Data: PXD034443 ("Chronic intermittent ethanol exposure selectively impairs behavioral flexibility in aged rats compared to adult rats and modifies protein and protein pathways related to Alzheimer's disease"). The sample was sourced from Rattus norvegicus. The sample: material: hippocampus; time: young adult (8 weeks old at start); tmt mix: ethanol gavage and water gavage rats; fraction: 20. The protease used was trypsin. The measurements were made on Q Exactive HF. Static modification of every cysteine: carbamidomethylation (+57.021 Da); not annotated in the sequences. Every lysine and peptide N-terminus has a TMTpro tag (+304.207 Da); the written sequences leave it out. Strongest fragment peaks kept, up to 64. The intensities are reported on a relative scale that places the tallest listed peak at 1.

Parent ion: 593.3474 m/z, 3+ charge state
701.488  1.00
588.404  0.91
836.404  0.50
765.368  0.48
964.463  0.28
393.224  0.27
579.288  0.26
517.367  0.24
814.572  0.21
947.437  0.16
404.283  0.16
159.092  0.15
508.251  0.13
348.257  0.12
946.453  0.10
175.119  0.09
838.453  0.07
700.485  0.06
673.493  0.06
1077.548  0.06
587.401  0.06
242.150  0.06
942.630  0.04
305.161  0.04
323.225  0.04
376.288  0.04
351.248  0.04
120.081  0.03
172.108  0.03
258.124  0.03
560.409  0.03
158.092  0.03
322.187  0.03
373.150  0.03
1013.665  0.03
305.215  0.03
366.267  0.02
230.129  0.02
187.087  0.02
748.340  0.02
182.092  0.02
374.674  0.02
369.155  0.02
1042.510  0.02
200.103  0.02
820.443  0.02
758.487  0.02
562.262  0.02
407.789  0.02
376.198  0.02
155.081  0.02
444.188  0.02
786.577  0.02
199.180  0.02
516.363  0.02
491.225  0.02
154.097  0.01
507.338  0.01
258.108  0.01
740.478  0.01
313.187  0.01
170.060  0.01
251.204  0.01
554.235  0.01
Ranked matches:
1) VLALIQAWADAFR (confidence 99%)
Modifications: only the fixed ones
Formula: C78[13C]7H133N19[15N]2O20
Theoretical neutral mass: 1777.0211 Da
Error: -0.4 ppm
Bonds covered: 12 of 12
Protein's organism: Rattus norvegicus
Precursor neutral mass: 1777.020 Da
Residues whose order the peaks leave open: none
Fragment assignments: 120.08 imm F; 158.09 y1-NH3; 159.09 imm W; 172.11 internal QA-CO; 175.12 y1; 200.10 internal QA; 230.13 internal AW-CO; 242.15 internal IQ; 258.11 internal ADA; 258.12 internal AW; 305.16 y2-NH3; 305.22 cleaved tag; 313.19 internal IQA; 322.19 y2; 373.15 internal WAD; 374.67 y6-NH3++; 376.20 y3-NH3; 376.29 a1; 393.22 y3; 404.28 b1; 444.19 internal AWAD; 491.23 y4-NH3; 508.25 y4; 517.37 b2; 560.41 a3; 562.26 y5-NH3; 579.29 y5; 588.40 b3; 673.49 a4; 701.49 b4; 748.34 y6-NH3; 765.37 y6; 786.58 a5; 814.57 b5; 836.40 y7; 942.63 b6; 946.45 y8-H2O; 947.44 y8-NH3; 964.46 y8; 1013.67 b7; 1077.55 y9